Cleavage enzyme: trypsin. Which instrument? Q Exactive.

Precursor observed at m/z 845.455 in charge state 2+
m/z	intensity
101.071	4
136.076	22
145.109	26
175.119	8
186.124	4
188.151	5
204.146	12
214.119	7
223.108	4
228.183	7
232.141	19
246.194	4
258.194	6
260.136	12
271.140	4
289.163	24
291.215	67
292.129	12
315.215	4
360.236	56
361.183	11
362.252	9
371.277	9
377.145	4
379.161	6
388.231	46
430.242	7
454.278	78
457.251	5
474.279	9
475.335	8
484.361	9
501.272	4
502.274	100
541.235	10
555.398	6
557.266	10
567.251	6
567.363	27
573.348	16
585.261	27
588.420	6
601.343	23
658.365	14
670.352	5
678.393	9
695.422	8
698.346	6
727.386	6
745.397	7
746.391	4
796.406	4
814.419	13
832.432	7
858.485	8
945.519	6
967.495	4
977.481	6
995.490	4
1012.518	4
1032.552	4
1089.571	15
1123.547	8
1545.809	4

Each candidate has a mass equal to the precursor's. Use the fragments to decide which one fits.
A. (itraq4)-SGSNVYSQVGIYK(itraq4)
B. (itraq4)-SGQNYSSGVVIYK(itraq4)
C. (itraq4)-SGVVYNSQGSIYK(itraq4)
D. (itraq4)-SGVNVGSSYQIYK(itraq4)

D ((itraq4)-SGVNVGSSYQIYK(itraq4)). The counts of b and y ions that match are 6 for A, 6 for B, 7 for C and 18 for D.

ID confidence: confident
Assigned peaks: 291.215 = y1, 454.278 = y2, 567.363 = y3, 695.422 = y4, 858.485 = y5, 945.519 = y6, 1032.552 = y7, 1089.571 = y8, 232.141 = b1, 289.163 = b2, 388.231 = b3, 502.274 = b4, 601.343 = b5, 658.365 = b6, 745.397 = b7, 832.432 = b8, 995.490 = b9, 1123.547 = b10, 678.393 = y4-17, 727.386 = b7-18, 814.419 = b8-18, 977.481 = b9-18, 204.146 = a1, 360.236 = a3, 474.279 = a4, 573.348 = a5, 967.495 = a9, 186.124 = int VN-28, 214.119 = int VN, 271.140 = int GVN, 292.129 = int YQ, 379.161 = int SYQ, 101.071 = imm(Q), 136.076 = imm(Y), 145.109 = tag ion